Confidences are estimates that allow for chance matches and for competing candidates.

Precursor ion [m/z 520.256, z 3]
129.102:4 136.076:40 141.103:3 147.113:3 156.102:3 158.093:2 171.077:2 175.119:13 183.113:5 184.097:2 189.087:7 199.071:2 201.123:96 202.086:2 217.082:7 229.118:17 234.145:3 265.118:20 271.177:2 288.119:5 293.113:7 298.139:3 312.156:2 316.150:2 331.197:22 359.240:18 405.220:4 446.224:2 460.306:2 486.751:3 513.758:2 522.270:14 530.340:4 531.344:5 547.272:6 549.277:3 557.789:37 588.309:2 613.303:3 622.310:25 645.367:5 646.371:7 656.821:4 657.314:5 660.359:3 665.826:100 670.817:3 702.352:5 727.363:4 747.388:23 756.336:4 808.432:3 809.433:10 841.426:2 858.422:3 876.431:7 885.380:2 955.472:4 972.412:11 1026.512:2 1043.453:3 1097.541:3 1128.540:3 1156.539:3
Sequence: DLSEAANRNNDALR (very high)
Modifications: none; Calculated monoisotopic mass: 1557.7495 Da; Intensity explained: 62%; Protein match: Vimentin (VIM, P08670); Location: 297-310; Organism: Homo sapiens; Precursor neutral mass: 1557.746 Da; Order taken from the database: D1-L2, N7-R8, N10-D11, A12-L13
Explained peaks:
175.119 y(1) +R
359.240 y(3) +AL
588.309 y(5) +ND
702.352 y(6) +N
486.751 y(8)++ +NR
522.270 y(9)++ +A
557.789 y(10)++ +A
622.310 y(11)++ +E
665.826 y(12)++ +S
229.118 b(2) +DL
316.150 b(3) +S
158.093 y(1)-NH3
271.177 y(2)-NH3
841.426 y(7)-NH3
955.472 y(8)-NH3
1026.512 y(9)-NH3
513.758 y(9)-NH3++
1097.541 y(10)-NH3
549.277 y(10)-NH3++
613.303 y(11)-H2O++
656.821 y(12)-H2O++
657.314 y(12)-NH3++
298.139 b(3)-H2O
201.123 a(2)
189.087 int(SE-CO)
199.071 int(SE-H2O)
217.082 int(SE)
288.119 int(SEA)

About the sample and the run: Sampled organism(s): Homo sapiens. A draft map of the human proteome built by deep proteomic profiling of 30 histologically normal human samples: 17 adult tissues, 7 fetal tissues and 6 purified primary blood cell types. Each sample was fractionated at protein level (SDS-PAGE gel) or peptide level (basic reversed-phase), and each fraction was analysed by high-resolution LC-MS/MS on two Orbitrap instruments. Recorded for this sample: clinical group: histologically normal; time: fetal; material: gut; extract: basic reversed-phase peptide fractionation; method: basic reversed-phase fractionation, LTQ Orbitrap Elite; fraction: 21. The peptide ions were fragmented by HCD.